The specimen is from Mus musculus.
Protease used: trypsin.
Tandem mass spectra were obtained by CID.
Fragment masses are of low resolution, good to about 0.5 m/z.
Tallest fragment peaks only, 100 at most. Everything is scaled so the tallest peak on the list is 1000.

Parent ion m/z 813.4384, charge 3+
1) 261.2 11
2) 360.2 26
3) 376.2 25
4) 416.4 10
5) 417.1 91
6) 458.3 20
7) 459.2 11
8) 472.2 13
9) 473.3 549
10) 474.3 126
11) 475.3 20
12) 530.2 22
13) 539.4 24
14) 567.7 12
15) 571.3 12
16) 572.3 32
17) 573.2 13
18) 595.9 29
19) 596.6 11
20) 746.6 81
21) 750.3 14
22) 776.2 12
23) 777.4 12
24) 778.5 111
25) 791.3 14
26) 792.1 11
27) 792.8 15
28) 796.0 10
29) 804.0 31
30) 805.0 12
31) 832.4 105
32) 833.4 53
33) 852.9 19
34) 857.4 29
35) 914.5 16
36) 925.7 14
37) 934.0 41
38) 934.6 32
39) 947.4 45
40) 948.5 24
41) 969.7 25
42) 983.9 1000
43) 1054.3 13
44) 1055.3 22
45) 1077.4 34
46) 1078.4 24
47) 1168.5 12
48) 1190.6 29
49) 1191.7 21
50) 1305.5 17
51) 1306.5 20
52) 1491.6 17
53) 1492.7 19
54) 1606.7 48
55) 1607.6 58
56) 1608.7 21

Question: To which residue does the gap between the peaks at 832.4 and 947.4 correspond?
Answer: Peak-to-peak difference 115.0; matches aspartate (D), residue mass 115.0.

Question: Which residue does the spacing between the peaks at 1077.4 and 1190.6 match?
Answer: A gap of 113.2 fits leucine or isoleucine (L/I), residue mass 113.1.

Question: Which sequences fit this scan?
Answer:
1. (+229.16)-LATDNIGYIDWDPYVPK(+229.16) 99%

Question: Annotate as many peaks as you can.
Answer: y(1) = 376.2; y(2) = 473.3; y(3) = 572.3; y(5) = 832.4; y(5)²⁺ = 417.1; y(6) = 947.4; b(6) = 857.4; b(8) = 1077.4; b(8)²⁺ = 539.4; b(9) = 1190.6; b(9)²⁺ = 595.9; b(11)²⁺ = 746.6; b(12) = 1606.7; b(12)²⁺ = 804.0; b(14)²⁺ = 934.0; b(15)²⁺ = 983.9; b(8)-H2O²⁺ = 530.2; y(2) M+1 = 474.3; y(3) M+1 = 573.2; y(5) M+1 = 833.4; y(6) M+1 = 948.5; b(8) M+1 = 1078.4; b(9) M+1 = 1191.7; b(12) M+1 = 1607.6